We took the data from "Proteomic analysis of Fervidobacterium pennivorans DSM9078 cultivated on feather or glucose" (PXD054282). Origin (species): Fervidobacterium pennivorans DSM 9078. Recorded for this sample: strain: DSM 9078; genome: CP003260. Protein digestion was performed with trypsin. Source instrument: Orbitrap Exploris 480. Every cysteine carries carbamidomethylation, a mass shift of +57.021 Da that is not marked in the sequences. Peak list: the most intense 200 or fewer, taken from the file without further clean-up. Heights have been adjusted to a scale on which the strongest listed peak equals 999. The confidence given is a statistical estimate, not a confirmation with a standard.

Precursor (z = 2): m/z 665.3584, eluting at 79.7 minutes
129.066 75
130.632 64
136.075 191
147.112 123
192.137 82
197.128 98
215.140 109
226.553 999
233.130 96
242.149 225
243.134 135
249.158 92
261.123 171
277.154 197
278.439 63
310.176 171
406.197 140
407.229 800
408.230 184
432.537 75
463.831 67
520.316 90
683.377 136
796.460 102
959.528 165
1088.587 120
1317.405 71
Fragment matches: {"147.112": "y1 +K", "310.176": "y2 +Y", "407.229": "y3 +P", "520.316": "y4 +I", "683.377": "y5 +Y", "796.460": "y6 +I", "959.528": "y7 +Y", "1088.587": "y8 +E", "129.066": "b2 +GA", "242.149": "b3 +L", "215.140": "internal LE-CO", "233.130": "internal PY-CO", "243.134": "internal LE", "249.158": "internal YI-CO", "261.123": "internal PY", "277.154": "internal YI", "406.197": "internal LEY", "136.075": "imm(Y)", "408.230": "y3 isotope"}
Suggested sequence: GALEYIYIPYK - 0.99
Formula: C66H96N12O17
Monoisotopic mass: 1328.7016 Da
Explained intensity: 69%
Backbone bonds with an ion: 9 of 10
Neutral mass: 1328.702 Da